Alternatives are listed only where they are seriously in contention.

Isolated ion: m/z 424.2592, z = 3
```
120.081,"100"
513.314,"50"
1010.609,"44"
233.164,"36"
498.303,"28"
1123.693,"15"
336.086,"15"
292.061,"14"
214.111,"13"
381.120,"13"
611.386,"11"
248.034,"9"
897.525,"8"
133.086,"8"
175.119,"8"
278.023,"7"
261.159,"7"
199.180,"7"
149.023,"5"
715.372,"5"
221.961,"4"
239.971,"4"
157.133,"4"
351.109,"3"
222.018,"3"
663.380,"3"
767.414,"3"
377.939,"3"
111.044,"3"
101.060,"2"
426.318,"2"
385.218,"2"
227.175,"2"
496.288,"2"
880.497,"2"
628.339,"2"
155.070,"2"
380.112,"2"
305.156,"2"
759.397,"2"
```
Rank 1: FLIIRDPQLR
Conf.: 99%
Molecular formula: C59H99N17O14
Intensity explained: 69%
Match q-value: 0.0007
Protein: Protein DrgA (drgA, Q55233)
Protein positions: 48-57
Species: Synechocystis sp.
Neutral mass: 1269.756 Da
Order taken from the database: I4-R5, P7-L9
Peak assignments: 120.08 -> immonium F, 175.12 -> y1, 199.18 -> int(LI-CO), 227.18 -> int(LI), 233.16 -> a2, 261.16 -> b2, 385.22 -> int(IRD), 496.29 -> y4-NH3, 498.30 -> int(IIRD), 513.31 -> y4, 628.34 -> y5, 767.41 -> y6-NH3, 880.50 -> y7-NH3, 897.53 -> y7, 1010.61 -> y8, 1123.69 -> y9

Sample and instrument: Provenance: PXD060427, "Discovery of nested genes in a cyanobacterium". The origin of the sample is Synechocystis sp. PCC 6803. Experimental condition: strain: PCC 6803 wild type; material: cells; genotype: wild type carrying rhamnose-inducible FLAG-tagged protein plasmid; medium: CD medium, high-density cultivation; time: 24 h after rhamnose induction; extract: anti-FLAG co-immunoprecipitation eluate. The protein sample was treated with trypsin for digestion. Mass spectrometer used: Q Exactive HF. Peaks come from MaxQuant's processed lists, in which most multiply charged fragments are given as 1+.